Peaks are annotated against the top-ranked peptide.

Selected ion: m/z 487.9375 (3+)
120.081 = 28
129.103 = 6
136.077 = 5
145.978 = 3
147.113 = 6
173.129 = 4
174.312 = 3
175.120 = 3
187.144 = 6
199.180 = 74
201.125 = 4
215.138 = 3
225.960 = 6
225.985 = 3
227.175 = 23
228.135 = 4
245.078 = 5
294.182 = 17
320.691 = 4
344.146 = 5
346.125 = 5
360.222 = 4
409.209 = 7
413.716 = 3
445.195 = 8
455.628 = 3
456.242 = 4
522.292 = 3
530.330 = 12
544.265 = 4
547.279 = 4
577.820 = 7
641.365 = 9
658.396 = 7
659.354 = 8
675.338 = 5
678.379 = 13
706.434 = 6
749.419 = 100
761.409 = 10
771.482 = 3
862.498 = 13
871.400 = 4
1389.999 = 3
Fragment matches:
| m/z | ion |
|---|---|
| 120.081 | F immonium |
| 530.330 | y5 |
| 641.365 | y6-NH3 |
| 445.195 | b4 |
| 658.396 | y6 |
| 147.113 | y1 |
| 129.103 | y1-H2O |
| 544.265 | b5 |
| 201.125 | b2 |
| 173.129 | a2 |
| 360.222 | y3 |
| 771.482 | y7 |
Putative peptide: VTDEVFLQGLNVK
Reliability: 0.99
Other possibilities: none close
Share of listed intensity explained: 21%; Cleavages seen: 8 of 12; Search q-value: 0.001; Precursor neutral mass: 1460.791 Da; Stretches of unproven order: V1-T2, D3-E4, G9-L10, N11-V12

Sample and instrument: The sample is from Scophthalmus maximus. Experimental condition: material: liver lipid droplets; time: 48 hours post-injection; treatment: PBS injection (control). Enzymatic digestion was performed using trypsin. Spectra were acquired by HCD fragmentation; the instrument was Q Exactive HF.